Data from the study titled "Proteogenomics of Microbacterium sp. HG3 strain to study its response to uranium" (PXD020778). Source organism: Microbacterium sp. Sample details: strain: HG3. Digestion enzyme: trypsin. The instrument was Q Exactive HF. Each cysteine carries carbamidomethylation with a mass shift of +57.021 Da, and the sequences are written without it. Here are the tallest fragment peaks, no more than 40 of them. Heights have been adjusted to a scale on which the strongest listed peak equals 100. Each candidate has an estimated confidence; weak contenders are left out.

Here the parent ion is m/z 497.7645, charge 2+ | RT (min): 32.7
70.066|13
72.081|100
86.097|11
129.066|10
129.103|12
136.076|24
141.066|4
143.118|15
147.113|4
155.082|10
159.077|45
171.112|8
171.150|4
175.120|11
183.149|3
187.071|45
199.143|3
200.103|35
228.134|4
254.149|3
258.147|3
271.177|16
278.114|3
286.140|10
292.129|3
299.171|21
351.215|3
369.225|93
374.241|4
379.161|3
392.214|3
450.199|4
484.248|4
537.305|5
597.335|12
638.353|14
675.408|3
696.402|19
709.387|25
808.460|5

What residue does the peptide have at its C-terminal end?
Lysine (K)

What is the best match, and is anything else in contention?
DAVATYNLK 99%

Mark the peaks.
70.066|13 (none)
72.081|100 (imm V)
86.097|11 (imm L/I)
129.066|10 (none)
129.103|12 (y1-H2O)
136.076|24 (imm Y)
141.066|4 (none)
143.118|15 (int. AV-CO)
147.113|4 (y1)
155.082|10 (none)
159.077|45 (a2)
171.112|8 (int. AV)
171.150|4 (none)
175.120|11 (none)
183.149|3 (none)
187.071|45 (b2)
199.143|3 (none)
200.103|35 (none)
228.134|4 (int. NL)
254.149|3 (none)
258.147|3 (a3)
271.177|16 (none)
278.114|3 (int. YN)
286.140|10 (b3)
292.129|3 (none)
299.171|21 (none)
351.215|3 (none)
369.225|93 (none)
374.241|4 (y3)
379.161|3 (int. TYN)
392.214|3 (none)
450.199|4 (int. ATYN)
484.248|4 (none)
537.305|5 (y4)
597.335|12 (none)
638.353|14 (y5)
675.408|3 (none)
696.402|19 (none)
709.387|25 (y6)
808.460|5 (y7)
Likely interfering peptide: AGAVVLDPPR [z=2] - b2 (129.066), y1 (175.120), b3 (200.103), b4 (299.171), y3 (369.225), y5 (597.335), y6 (696.402)